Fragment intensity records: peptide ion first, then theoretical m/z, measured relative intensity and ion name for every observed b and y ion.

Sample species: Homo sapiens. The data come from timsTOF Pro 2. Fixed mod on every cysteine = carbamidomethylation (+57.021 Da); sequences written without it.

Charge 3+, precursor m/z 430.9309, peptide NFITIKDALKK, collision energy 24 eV
(359.218, 944) [b6++] (375.203, 262) [b3] (408.271, 1000) [y7++] (458.795, 869) [y8++] (459.329, 888) [y4] (515.337, 581) [y9++] (574.356, 450) [y5] (588.871, 769) [y10++]
(702.451, 731) [y6] (815.535, 844) [y7] (916.583, 575) [y8]

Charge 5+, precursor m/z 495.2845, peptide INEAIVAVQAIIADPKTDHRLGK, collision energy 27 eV
(428.214, 324) [b4] (477.778, 1000) [y8++] (526.304, 717) [y9++] (610.378, 386) [y5] (675.878, 869) [y12++] (711.404, 600) [b7] (725.405, 407) [y6] (826.453, 90) [y7]
(881.502, 469) [y16++]

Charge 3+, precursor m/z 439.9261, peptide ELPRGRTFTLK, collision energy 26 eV
(355.209, 771) [b6++] (405.733, 696) [b7++] (479.267, 353) [b8++] (496.288, 524) [b4] (508.313, 749) [y4] (529.791, 846) [b9++] (538.322, 573) [y9++] (586.333, 1000) [b10++]
(594.864, 996) [y10++]

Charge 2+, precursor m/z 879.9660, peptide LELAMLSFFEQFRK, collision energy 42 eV
(243.134, 711) [b2] (356.218, 398) [b3] (427.255, 1000) [b4] (450.282, 542) [y3] (558.296, 518) [b5] (578.341, 229) [y4] (671.380, 120) [b6] (707.383, 530) [y5]
(758.412, 72) [b7] (854.452, 392) [y6] (1001.520, 416) [y7] (1052.548, 380) [b9] (1088.552, 404) [y8] (1201.636, 488) [y9] (1332.677, 380) [y10] (1403.714, 392) [y11]
(1516.798, 753) [y12]

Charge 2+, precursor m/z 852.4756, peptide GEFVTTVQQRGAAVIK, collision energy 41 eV
(260.197, 1000) [y2] (334.140, 567) [b3] (359.265, 972) [y3] (430.302, 674) [y4] (433.208, 814) [b4] (534.256, 444) [b5] (558.361, 556) [y6] (635.304, 753) [b6]
(714.462, 180) [y7] (734.372, 393) [b7] (842.521, 461) [y8] (862.430, 506) [b8] (970.579, 466) [y9] (990.489, 146) [b9] (1069.648, 264) [y10] (1146.590, 236) [b10]
(1170.695, 376) [y11] (1271.743, 421) [y12] (1274.649, 489) [b12] (1345.686, 152) [b13] (1370.811, 107) [y13] (1444.754, 421) [b14] (1557.838, 112) [b15]

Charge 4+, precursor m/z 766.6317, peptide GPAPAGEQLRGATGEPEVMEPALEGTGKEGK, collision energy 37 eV
(543.793, 1000) [y11++] (553.291, 518) [b12++] (619.341, 387) [y6] (676.362, 226) [y7] (708.331, 498) [b8] (745.373, 407) [b16++] (805.405, 779) [y8] (809.895, 322) [b17++]
(836.417, 442) [y16++] (859.429, 513) [b18++] (918.489, 422) [y9] (924.949, 834) [b19++] (989.470, 684) [b20++] (1044.002, 397) [y21++] (1086.579, 367) [y11] (1122.052, 332) [y22++]
(1215.622, 50) [y12] (1346.662, 181) [y13] (1419.701, 462) [y28++]

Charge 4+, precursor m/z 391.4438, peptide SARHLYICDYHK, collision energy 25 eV
(284.172, 455) [y2] (315.178, 513) [b3] (364.696, 643) [b6++] (447.235, 268) [y3] (452.236, 750) [b4] (501.253, 509) [b8++] (558.766, 812) [b9++] (562.262, 754) [y4]
(565.320, 1000) [b5] (722.293, 272) [y5] (728.384, 688) [b6] (835.377, 49) [y6] (841.468, 353) [b7]

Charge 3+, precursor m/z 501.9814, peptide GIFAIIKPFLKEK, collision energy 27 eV
(372.244, 309) [b7++] (389.218, 235) [b4] (404.250, 451) [y3] (445.279, 593) [y7++] (501.821, 676) [y8++] (502.302, 279) [b5] (558.363, 412) [y9++] (593.882, 1000) [y10++]
(667.416, 843) [y11++] (761.456, 294) [y6] (889.551, 485) [y7] (1002.635, 98) [y8]

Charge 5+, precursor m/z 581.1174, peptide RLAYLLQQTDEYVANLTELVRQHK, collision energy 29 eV
(341.230, 168) [b3] (412.230, 289) [y3] (455.267, 488) [y7++] (504.293, 550) [b4] (505.791, 587) [y8++] (544.317, 540) [b9++] (562.333, 491) [y9++] (568.331, 464) [y4]
(601.830, 491) [b10++] (617.377, 852) [b5] (619.354, 1000) [y10++] (654.873, 622) [y11++] (666.351, 381) [b11++] (667.400, 289) [y5] (704.407, 357) [y12++] (730.461, 643) [b6]
(747.883, 364) [b12++] (780.484, 223) [y6] (785.939, 340) [y13++] (850.460, 412) [y14++] (858.520, 722) [b7] (907.973, 326) [y15++] (909.526, 326) [y7] (958.497, 402) [y16++]
(986.578, 172) [b8] (1010.574, 186) [y8] (1022.527, 454) [y17++] (1087.626, 165) [b9] (1308.738, 179) [y11] (1331.695, 244) [b11] (1494.759, 241) [b12]

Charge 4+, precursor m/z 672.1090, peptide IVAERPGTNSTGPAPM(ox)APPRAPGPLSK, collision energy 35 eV
(234.145, 730) [y2] (501.303, 394) [y5] (510.303, 671) [y10++] (598.356, 606) [y6] (619.340, 518) [y12++] (667.866, 934) [y13++] (669.393, 547) [y7] (703.385, 1000) [y14++]
(751.911, 686) [y15++] (824.462, 489) [b8] (830.946, 774) [y17++] (874.462, 336) [y18++] (882.441, 730) [b18++] (922.547, 708) [y9] (938.505, 482) [b9] (1019.600, 409) [y10]
(1025.537, 474) [b10] (1090.637, 168) [y11] (1121.573, 774) [b23++] (1126.585, 453) [b11] (1170.100, 328) [b24++] (1183.607, 336) [b12] (1237.672, 401) [y12] (1334.725, 255) [y13]

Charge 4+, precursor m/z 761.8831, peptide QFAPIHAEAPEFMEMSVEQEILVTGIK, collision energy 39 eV
(317.218, 490) [y3] (347.171, 342) [b3] (372.255, 745) [y7++] (418.266, 333) [y4] (447.727, 346) [b8++] (483.246, 481) [b9++] (500.806, 535) [y9++] (517.334, 1000) [y5]
(557.308, 202) [b5] (596.293, 387) [b11++] (614.861, 473) [y11++] (630.419, 407) [y6] (669.828, 366) [b12++] (694.367, 255) [b6] (735.348, 362) [b13++] (743.503, 432) [y7]
(765.404, 601) [b7] (799.869, 416) [b14++] (865.389, 375) [b15++] (872.545, 337) [y8] (894.447, 416) [b8] (965.484, 469) [b9] (991.994, 235) [y17++] (1000.604, 226) [y9]
(1062.537, 119) [b10] (1086.990, 597) [b19++] (1129.646, 354) [y10] (1140.561, 128) [y20++] (1191.579, 268) [b11] (1228.715, 86) [y11] (1315.747, 263) [y12] (1338.648, 309) [b12]
(1446.787, 140) [y13] (1598.731, 132) [b14]

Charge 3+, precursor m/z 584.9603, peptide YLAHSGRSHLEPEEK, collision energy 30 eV
(276.155, 374) [y2] (348.192, 508) [b3] (405.198, 776) [y3] (485.251, 279) [b4] (502.251, 575) [y4] (572.283, 737) [b5] (591.299, 698) [y10++] (634.815, 620) [y11++]
(674.841, 1000) [b12++] (703.345, 709) [y12++] (738.863, 665) [y13++] (739.363, 955) [b13++] (744.377, 503) [y6] (881.436, 447) [y7] (1124.569, 369) [y9] (1251.623, 184) [b11]